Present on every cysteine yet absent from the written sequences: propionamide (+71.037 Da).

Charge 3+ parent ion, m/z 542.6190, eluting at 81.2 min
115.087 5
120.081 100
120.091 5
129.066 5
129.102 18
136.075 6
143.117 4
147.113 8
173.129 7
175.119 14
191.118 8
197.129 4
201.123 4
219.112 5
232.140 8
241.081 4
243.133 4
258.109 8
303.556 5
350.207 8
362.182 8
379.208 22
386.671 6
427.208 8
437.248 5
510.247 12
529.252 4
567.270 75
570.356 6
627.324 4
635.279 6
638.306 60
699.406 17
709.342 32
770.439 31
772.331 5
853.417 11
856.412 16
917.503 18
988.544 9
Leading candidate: KLTVQEAFAAGMFGR - almost certain, 99%
Modified residues: none
Elemental formula: C73H116N20O20S
Monoisotopic mass: 1624.8395 Da
Mass error: -2.7 ppm
Share of listed intensity explained: 81%
Bond coverage: 10 of 14
Order taken from the database: K1-Q5
Marked peaks:
m/z 120.081: immonium F
m/z 129.066: internal-AG
m/z 173.129: internal-TV-CO
m/z 175.119: y1
m/z 191.118: internal-AF-CO
m/z 201.123: internal-TV
m/z 219.112: internal-AF
m/z 232.140: y2
m/z 258.109: internal-QE
m/z 350.207: b6^2
m/z 362.182: y3-NH3
m/z 379.208: y3
m/z 510.247: y4
m/z 567.270: y5
m/z 570.356: b5
m/z 638.306: y6
m/z 699.406: b6
m/z 709.342: y7
m/z 770.439: b7
m/z 856.412: y8
m/z 917.503: b8
m/z 988.544: b9

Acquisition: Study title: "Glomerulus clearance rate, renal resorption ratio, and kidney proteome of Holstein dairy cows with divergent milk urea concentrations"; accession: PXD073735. Organism of origin: Bos taurus. Experimental condition: strain: German Holstein; material: kidney cortex and medulla; medium: total mixed ration, 15% crude protein. Digest: trypsin. MS instrument: Q Exactive HF.